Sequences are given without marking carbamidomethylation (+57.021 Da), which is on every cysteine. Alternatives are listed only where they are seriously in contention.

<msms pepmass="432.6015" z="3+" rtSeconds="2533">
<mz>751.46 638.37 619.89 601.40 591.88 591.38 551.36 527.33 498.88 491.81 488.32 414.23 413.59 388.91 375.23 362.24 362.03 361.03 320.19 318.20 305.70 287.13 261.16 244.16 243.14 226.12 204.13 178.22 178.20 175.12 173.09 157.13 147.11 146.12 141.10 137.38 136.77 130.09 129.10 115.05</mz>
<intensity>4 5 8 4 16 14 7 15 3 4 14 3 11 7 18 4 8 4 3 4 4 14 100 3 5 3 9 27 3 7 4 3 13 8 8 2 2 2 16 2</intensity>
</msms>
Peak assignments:
175.12	y1
375.23	y3
488.32	y4
491.81	y8(2+)
527.33	y9(2+)
601.40	y5
Assignment: K[GG]ARPQLILSR - firm
Calculated monoisotopic mass: 1294.7834 Da | Intensity explained: 16% | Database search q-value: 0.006 | Neutral mass: 1294.783 Da | Order not fixed by the main ion series: R3-Q5, L8-S9

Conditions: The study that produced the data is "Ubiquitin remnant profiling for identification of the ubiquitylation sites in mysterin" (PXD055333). Sample organism: Homo sapiens. Sample details: strain: HEK293T; material: cells; extract: K-ε-GG ubiquitin remnant peptide enrichment. Protein digestion was performed with trypsin. Mass spectrometer Orbitrap Fusion Lumos, fragmentation HCD.